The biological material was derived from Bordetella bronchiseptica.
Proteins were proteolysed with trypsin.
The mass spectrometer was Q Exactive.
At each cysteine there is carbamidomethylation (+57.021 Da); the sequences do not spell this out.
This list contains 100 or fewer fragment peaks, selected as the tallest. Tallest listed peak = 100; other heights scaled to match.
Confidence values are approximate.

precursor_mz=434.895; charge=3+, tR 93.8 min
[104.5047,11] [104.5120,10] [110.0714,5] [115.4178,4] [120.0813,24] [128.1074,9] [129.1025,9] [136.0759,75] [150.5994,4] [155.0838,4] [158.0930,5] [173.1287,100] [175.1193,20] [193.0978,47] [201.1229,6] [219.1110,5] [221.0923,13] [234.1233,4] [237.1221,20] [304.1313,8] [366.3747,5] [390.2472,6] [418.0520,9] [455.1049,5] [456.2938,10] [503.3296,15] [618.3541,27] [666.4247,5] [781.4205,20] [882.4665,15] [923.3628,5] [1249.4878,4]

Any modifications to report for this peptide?
No.

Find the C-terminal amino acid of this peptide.
Arginine (R).

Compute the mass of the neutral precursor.
(m/z − 1.00728) × 3 = 1301.663 Da.

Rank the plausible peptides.
SLGYTYDLSKR
P(correct): 0.99
Competing matches: none

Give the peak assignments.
[(136.0759, "Imm-Y"), (158.0930, "y1-NH3"), (173.1287, "a2"), (175.1193, "y1"), (193.0978, "internal-GY-CO"), (201.1229, "b2"), (221.0923, "internal-GY"), (390.2472, "y3"), (503.3296, "y4"), (618.3541, "y5"), (781.4205, "y6"), (882.4665, "y7")]

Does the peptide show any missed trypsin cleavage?
Missed sites: 1, after K10.

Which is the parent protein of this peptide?
N-acetyltransferase YedL (L490_3623, A0ABR4RMM7), residues 345 to 355.

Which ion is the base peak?
For m/z 173.1287, the assignment is a2: the first 2 residues (SL), charge 1+, minus CO.

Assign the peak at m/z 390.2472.
Ion y3 is the peak at m/z 390.2472: the last 3 residues (SKR), charge 1+.